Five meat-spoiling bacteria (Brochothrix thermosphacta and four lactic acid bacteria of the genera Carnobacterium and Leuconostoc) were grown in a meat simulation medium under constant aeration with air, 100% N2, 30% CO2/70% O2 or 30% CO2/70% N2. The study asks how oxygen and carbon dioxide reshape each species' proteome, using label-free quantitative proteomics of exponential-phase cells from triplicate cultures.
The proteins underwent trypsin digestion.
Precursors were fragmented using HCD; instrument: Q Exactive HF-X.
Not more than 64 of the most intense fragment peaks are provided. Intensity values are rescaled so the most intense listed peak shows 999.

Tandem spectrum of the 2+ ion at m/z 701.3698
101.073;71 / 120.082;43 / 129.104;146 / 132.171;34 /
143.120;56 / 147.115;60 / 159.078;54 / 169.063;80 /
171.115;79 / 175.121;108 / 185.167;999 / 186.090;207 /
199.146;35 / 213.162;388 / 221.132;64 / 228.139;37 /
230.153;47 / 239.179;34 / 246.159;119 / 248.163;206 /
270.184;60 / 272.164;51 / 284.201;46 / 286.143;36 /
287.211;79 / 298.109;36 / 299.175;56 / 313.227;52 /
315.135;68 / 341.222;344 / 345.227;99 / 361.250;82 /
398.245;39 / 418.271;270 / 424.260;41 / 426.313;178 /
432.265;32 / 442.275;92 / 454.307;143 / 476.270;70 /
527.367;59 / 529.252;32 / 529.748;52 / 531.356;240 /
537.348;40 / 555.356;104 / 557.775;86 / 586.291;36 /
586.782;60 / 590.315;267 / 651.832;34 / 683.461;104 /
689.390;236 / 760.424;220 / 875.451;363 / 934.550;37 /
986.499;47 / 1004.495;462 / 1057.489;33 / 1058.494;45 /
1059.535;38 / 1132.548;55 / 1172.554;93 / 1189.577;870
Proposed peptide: VIGQEDAVNMVAR 99%
Modified residues: none
Molecular formula: C58H100N18O20S
Explained intensity: 63%
Measured neutral mass: 1400.725 Da
Order not fixed by the main ion series: none
Ion assignments: imm. Q at 101.07, IG-CO internal at 143.12, IG internal at 171.12, y1 at 175.12, a2 at 185.17, GQ internal at 186.09, b2 at 213.16, y2 at 246.16, b3 at 270.18, DAV internal at 286.14, IGQ internal at 299.18, GQE internal at 315.14, y3 at 345.23, b4 at 398.25, y4 at 476.27, y10-H2O^2 at 557.78, y11-H2O^2 at 586.29, y11-NH3^2 at 586.78, y5 at 590.32, y12^2 at 651.83, y6 at 689.39, y7 at 760.42, y8 at 875.45, y9 at 1004.50, y10 at 1132.55, y11-NH3 at 1172.55, y11 at 1189.58